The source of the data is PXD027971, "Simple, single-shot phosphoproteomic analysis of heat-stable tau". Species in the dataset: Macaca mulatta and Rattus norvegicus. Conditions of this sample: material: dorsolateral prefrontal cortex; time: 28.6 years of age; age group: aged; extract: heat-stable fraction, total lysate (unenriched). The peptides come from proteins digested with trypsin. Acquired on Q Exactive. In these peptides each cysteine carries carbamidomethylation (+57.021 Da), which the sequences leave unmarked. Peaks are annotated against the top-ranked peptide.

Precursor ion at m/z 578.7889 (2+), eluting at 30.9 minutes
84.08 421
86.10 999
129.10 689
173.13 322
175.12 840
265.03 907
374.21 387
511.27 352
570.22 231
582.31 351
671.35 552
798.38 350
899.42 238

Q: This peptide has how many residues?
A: 12 amino acid residues.

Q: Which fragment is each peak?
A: y1 175.12, y4 374.21, y5 511.27, y6 582.31, y8 798.38, y9 899.42, imm. L/I 86.10

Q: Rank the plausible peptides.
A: {"LGSTSEAHGAAR": 0.99}

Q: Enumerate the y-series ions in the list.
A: y1, y4, y5, y6, y8 and y9.

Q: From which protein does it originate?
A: WAS/WASL interacting protein family member 3 (WIPF3, A0A1D5RB54, Macaca mulatta), residues 152 to 163.